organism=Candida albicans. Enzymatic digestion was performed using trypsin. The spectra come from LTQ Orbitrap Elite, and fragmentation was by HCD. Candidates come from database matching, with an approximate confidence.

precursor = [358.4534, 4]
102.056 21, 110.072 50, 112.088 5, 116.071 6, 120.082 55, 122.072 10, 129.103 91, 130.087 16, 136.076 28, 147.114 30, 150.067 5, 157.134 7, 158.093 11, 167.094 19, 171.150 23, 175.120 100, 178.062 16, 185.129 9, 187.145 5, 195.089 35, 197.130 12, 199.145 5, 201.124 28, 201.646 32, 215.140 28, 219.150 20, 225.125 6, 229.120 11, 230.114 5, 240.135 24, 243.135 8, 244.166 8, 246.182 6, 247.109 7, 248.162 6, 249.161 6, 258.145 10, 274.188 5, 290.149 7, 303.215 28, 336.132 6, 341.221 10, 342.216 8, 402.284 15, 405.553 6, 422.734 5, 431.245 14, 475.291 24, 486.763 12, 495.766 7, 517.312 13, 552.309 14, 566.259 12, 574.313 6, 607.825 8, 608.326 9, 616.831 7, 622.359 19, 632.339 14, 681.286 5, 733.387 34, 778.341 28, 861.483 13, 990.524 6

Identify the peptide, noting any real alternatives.
#1 VVELEKTDDVKR (0.99)

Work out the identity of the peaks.
175.120 y1 | 303.215 y2 | 402.284 y3 | 201.646 y3²⁺ | 517.312 y4 | 632.339 y5 | 733.387 y6 | 861.483 y7 | 431.245 y7²⁺ | 990.524 y8 | 495.766 y8²⁺ | 552.309 y9²⁺ | 616.831 y10²⁺ | 199.145 b2 | 158.093 y1-NH3 | 422.734 y7-NH3²⁺ | 486.763 y8-H2O²⁺ | 607.825 y10-H2O²⁺ | 171.150 a2 | 102.056 imm. E | 112.088 imm. R-NH3 | 608.326 y10-H2O²⁺ isotope